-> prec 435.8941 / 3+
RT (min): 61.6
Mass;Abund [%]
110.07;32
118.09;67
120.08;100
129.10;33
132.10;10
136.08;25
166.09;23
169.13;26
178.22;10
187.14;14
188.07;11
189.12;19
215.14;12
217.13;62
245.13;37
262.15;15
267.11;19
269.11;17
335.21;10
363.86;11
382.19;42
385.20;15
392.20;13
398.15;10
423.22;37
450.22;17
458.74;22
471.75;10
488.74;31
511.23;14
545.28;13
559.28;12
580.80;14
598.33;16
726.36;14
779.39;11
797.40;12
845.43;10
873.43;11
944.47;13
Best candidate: IMHESKPFFAV (prob. 0.99)
Chemical formula: C62H92N14O15S | Monoisotopic mass: 1304.6587 Da | Error: +1.3 ppm | Matched intensity: 51% | Bond coverage: 6 of 10 | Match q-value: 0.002 | Protein: Carbamoyl-phosphate synthase [ammonia], mitochondrial (CPS1, P31327) | Neutral mass: 1304.660 Da
Marked peaks: {"imm. H": 110.07, "y1+": 118.09, "imm. F": 120.08, "y2+": 189.12, "a2+": 217.13, "b2+": 245.13, "int. HE": 267.11, "int. MH": 269.11, "b3+": 382.19, "int. PFF": 392.20, "int. MHE": 398.15, "b4+": 511.23, "b9++": 559.28, "b6+": 726.36}

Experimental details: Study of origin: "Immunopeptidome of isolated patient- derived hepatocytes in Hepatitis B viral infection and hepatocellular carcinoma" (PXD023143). The sample under study is from Homo sapiens. Conditions of this sample: extract: HLA-I bound peptides (immunoprecipitation). The peptides were analyzed without enzymatic digestion. Fragmentation was carried out by HCD, with Orbitrap Fusion Lumos as the instrument.